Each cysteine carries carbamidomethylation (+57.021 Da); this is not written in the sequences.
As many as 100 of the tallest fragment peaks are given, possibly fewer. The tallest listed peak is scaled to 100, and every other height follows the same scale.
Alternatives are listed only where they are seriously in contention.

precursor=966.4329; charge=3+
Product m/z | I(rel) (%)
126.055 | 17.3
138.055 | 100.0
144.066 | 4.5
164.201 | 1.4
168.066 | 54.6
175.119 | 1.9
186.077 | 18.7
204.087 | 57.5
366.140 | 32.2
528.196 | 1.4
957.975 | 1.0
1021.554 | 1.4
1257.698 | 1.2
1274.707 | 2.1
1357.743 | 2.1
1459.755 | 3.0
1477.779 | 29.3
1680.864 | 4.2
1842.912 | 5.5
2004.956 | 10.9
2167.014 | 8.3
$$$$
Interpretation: none found
Precursor neutral mass: 2896.277 Da

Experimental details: Organism: Homo sapiens. Sample conditions: material: integrin adhesion complexes from keratinocytes; time: 72 h culture; extract: DTBP-crosslinked integrin adhesion complex isolation, in-gel trypsin digestion. The peptides result from digestion with trypsin. The experiment used Q Exactive HF as its mass spectrometer.